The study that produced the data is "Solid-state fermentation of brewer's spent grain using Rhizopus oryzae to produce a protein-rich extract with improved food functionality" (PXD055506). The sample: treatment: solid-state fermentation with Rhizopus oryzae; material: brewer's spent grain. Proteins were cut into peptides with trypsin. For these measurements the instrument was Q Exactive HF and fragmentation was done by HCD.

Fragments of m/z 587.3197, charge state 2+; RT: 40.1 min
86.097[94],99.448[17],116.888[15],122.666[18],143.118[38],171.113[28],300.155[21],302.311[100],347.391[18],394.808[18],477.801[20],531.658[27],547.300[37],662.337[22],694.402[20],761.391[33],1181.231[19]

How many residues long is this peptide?
10 residues in total.

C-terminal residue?
Arginine, R.

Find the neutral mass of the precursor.
The value is 1172.625 Da, the product of (m/z − 1.00728) and 2.

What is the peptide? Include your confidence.
GLELVDFQPR - firm, 99%

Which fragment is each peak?
547.30 -> y4, 662.34 -> y5, 761.39 -> y6, 171.11 -> b2, 300.16 -> b3, 143.12 -> a2, 86.10 -> imm L/I